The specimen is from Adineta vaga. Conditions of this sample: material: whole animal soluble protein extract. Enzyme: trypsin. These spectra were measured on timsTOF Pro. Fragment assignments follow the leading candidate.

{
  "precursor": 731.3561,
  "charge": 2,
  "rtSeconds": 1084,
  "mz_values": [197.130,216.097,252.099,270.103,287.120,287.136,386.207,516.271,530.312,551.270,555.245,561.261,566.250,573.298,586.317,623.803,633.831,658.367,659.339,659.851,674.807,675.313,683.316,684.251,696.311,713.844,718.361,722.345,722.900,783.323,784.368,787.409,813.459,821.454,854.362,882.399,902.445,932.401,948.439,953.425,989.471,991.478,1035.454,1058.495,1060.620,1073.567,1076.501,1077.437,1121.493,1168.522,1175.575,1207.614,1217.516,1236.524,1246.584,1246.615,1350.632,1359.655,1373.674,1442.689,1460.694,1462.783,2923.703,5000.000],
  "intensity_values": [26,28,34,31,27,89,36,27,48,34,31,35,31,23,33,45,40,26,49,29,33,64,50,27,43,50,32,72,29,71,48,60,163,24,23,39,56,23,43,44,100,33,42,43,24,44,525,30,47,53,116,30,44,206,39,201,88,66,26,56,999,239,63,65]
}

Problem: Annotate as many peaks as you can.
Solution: 530.312 y4 | 658.367 y5 +Q | 787.409 y6 +E | 902.445 y7 +D | 989.471 y8 +S | 1076.501 y9 +S | 1175.575 y10 +V | 1246.615 y11 +A | 623.803 y11(2+) | 216.097 b2 +SQ | 287.136 b3 +A | 386.207 b4 +V | 932.401 b9 | 1168.522 b11 +HV | 1058.495 y9-H2O | 722.345 parent-H2O(2+)

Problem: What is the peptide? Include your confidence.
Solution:
1) SQAVSSDEQHVFK (confidence 0.99)
Looks chimeric with: ILDSSYTQENHR/2 at m/z 731.85, with 516.271 b5 | 784.368 y6 | 1121.493 y9 | 1236.524 y10